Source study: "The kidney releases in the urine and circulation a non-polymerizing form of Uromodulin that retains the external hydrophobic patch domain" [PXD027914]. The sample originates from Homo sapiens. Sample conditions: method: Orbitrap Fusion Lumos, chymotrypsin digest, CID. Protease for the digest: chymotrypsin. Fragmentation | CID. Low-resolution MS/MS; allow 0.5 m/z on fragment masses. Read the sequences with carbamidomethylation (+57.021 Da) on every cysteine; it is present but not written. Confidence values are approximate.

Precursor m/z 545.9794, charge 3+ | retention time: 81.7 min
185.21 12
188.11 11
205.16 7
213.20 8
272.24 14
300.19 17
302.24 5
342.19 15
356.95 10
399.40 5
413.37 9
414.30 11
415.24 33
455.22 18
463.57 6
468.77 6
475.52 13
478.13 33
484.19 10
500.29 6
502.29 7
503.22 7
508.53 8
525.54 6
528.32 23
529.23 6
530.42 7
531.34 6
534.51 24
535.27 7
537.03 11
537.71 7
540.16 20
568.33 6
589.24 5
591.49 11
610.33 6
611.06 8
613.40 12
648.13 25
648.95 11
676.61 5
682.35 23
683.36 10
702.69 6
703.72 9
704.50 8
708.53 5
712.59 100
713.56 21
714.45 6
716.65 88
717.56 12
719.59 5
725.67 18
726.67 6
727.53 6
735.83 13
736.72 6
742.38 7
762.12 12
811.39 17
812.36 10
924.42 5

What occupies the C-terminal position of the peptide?
W, that is, tryptophan.

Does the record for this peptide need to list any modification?
Modifications to report: none.

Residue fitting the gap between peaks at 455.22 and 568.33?
That is a gap of 113.11, so it matches leucine or isoleucine (L/I) (residue mass 113.08).

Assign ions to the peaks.
712.59,y(11)(2+)
716.65,b(12)(2+)
478.13,b(8)(2+) or b(12)(3+)
648.13,b(11)(2+) or y(10)(2+)
682.35,y(5)
540.16,precursor-18(3+)
455.22,y(3)
811.39,y(6)
342.19,y(2)
475.52,y(11)(3+)
185.21,a(2)
762.12,y(12)(2+)
591.49,b(10)(2+)
812.36,y(6) 13C
356.95,b(6)(2+) or b(9)(3+)
683.36,y(5) 13C
413.37,b(7)(2+)
213.20,b(2)
205.16,y(1)
568.33,y(4)
468.77,b(8)-18(2+)
924.42,y(7)

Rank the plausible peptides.
LVKKQDIENILHW (prob. 99%)

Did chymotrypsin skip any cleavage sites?
Yes, 2: after L1 and L11.

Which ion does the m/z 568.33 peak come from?
Peak m/z 568.33 -> y(4): the last 4 residues (ILHW), charge 1+.